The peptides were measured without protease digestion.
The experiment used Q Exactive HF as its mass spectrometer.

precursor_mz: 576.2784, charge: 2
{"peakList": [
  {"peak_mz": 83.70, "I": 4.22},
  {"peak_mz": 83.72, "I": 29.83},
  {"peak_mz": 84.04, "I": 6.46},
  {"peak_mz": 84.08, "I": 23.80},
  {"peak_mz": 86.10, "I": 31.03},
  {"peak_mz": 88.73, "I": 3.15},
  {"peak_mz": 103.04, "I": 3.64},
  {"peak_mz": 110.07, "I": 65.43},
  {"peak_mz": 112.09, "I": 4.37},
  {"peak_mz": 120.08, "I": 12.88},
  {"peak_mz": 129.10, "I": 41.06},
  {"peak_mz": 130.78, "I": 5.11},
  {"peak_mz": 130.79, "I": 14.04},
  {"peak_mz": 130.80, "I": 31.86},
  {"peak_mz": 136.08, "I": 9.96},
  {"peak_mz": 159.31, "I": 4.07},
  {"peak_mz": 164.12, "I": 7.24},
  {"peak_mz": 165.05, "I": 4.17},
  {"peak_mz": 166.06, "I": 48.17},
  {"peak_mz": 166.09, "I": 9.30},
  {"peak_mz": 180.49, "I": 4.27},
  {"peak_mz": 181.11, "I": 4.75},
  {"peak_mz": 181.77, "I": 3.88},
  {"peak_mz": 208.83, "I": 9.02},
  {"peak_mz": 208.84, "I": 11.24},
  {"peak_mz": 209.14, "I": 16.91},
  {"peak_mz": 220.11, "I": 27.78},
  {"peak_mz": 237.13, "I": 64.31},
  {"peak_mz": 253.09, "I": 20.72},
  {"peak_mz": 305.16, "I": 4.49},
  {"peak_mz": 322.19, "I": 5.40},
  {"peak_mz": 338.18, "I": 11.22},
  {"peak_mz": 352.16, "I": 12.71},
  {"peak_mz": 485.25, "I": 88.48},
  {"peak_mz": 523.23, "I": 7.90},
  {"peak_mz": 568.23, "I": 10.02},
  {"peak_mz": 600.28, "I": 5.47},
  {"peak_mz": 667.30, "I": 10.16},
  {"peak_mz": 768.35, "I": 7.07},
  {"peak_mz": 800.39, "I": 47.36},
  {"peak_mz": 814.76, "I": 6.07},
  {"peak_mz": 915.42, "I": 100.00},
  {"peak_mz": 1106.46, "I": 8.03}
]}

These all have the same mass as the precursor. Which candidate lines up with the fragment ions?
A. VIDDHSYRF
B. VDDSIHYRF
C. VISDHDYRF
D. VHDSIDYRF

D (VHDSIDYRF). Matched b and y ions stand at 4 for A, 4 for B, 5 for C and 9 for D.

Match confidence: high, 99%
Annotation:
imm L/I	86.10
imm H	110.07
imm R-NH3	112.09
imm F	120.08
imm Y	136.08
y_1	166.09
a_2	209.14
b_2	237.13
int. HD	253.09
y_2-NH3	305.16
y_2	322.19
b_3	352.16
y_3	485.25
y_4	600.28
b_6	667.30
y_6	800.39
y_7	915.42